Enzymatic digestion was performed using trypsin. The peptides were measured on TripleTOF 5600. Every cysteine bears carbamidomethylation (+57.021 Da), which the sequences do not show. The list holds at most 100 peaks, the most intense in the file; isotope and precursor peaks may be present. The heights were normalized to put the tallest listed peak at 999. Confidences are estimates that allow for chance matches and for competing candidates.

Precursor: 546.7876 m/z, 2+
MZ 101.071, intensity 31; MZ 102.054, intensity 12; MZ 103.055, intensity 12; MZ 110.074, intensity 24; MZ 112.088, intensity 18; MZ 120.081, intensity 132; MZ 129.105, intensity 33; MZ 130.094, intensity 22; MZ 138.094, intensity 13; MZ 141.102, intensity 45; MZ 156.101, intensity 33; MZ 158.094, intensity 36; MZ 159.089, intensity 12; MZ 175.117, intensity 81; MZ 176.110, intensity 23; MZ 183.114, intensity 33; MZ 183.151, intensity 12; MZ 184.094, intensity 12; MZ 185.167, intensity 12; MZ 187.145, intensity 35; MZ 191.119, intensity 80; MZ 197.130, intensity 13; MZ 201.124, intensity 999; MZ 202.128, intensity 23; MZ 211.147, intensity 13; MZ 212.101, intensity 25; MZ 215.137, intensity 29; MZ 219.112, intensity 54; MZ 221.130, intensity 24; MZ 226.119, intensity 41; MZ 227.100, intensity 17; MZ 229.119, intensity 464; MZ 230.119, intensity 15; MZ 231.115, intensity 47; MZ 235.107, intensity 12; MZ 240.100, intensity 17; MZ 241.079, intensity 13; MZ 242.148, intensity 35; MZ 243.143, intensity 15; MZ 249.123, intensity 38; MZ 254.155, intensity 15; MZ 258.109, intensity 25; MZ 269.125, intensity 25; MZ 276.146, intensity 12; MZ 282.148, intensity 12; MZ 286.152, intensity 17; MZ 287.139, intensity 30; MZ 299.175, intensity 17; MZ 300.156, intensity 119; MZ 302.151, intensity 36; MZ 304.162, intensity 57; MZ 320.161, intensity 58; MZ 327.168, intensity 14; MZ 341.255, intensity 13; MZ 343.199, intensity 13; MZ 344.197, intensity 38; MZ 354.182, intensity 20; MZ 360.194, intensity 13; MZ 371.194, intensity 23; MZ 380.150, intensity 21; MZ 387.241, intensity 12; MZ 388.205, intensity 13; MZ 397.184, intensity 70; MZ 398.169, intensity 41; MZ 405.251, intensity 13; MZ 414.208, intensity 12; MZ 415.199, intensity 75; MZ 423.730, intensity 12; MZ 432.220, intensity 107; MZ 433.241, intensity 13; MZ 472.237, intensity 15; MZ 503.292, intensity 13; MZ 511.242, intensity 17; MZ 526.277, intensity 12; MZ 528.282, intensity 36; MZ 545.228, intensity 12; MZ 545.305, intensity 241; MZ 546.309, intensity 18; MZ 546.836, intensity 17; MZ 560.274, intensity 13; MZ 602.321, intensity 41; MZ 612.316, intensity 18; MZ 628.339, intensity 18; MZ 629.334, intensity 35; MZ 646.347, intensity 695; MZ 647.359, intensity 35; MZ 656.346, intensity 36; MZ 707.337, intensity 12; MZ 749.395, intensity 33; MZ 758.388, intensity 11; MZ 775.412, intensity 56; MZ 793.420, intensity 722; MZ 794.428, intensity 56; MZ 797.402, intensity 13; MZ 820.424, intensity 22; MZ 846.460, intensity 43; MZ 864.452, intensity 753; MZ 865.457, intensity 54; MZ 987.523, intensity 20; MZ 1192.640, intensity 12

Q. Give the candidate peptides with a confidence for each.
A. DLAFTLQER, confident

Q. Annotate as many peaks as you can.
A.
175.117  y1
304.162  y2
432.220  y3
646.347  y5
793.420  y6
864.452  y7
229.119  b2
300.156  b3
158.094  y1-NH3
286.152  y2-H2O
287.139  y2-NH3
414.208  y3-H2O
415.199  y3-NH3
528.282  y4-NH3
628.339  y5-H2O
629.334  y5-NH3
775.412  y6-H2O
388.205  y6-H2O++
846.460  y7-H2O
423.730  y7-H2O++
282.148  b3-H2O
201.124  a2
187.145  internal TL-CO
191.119  internal AF-CO
197.130  internal TL-H2O
215.137  internal TL
219.112  internal AF
221.130  internal FT-CO
240.100  internal QE-H2O
242.148  internal LQ
249.123  internal FT
258.109  internal QE
302.151  internal AFT-H2O
320.161  internal AFT
343.199  internal TLQ
371.194  internal LQE
433.241  internal LAFT
472.237  internal TLQE
101.071  Q immonium
102.054  E immonium
112.088  R-NH3 immonium
120.081  F immonium
202.128  a2 M+1
794.428  y6 M+1
865.457  y7 M+1

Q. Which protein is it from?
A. Malic enzyme (ME1, G1T013), residues 27 to 35.

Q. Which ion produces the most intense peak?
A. The signal at m/z 201.124 corresponds to a2, namely the first 2 residues (DL), charge 1+, minus CO.

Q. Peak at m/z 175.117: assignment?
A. At m/z 175.117 the ion is y1, which denotes the last residue (R), charge 1+.